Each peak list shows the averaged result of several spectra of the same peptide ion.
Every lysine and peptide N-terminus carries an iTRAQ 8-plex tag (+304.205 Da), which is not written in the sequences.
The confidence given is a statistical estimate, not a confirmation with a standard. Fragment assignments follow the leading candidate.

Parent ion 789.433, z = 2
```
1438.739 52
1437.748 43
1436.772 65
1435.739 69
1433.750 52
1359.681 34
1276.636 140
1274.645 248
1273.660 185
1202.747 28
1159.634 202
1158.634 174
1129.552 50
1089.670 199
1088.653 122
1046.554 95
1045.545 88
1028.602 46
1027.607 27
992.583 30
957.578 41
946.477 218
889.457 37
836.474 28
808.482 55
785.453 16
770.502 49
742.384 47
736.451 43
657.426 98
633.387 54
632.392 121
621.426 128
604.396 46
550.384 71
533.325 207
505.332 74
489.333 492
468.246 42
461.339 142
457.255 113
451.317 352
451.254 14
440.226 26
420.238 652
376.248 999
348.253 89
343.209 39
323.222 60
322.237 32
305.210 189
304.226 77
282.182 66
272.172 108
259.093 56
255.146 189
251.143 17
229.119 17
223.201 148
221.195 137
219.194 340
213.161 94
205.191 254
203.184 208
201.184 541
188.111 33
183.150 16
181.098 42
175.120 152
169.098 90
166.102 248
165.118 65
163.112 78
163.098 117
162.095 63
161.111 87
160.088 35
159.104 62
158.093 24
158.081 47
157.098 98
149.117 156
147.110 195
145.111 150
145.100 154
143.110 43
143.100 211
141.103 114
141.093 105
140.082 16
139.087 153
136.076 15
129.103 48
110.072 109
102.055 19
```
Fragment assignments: y1 +R at 175.12, y2 +P at 272.17, y3 +A at 343.21, y4 +N at 457.26, y7 +GVE at 742.38, y8 +F at 889.46, y9 +G at 946.48, y10 +V at 1045.55, y11 +L at 1158.63, b1 +D at 420.24, b2 +L at 533.33, b3 +V at 632.39, b5 +GF at 836.47, b7 +GV at 992.58, y1-NH3 at 158.09, y2-NH3 at 255.15, y4-NH3 at 440.23, a2 at 505.33, a3 at 604.40, a5 at 808.48, imm E at 102.06, whole tag at 305.21, b3 M+1 at 633.39, y10 M+1 at 1046.55, y11 M+1 at 1159.63
Peptide: DLVGFGVENAPR
Confidence: 0.99
Modifications: only the fixed ones
Theoretical neutral mass: 1576.8516 Da
Share of listed intensity explained: 26%
Bonds covered: 10 of 11
Protein's organism: Escherichia coli
Order not fixed by the main ion series: G6-V7

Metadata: Taxonomy: Escherichia coli. Fragmentation mode: HCD.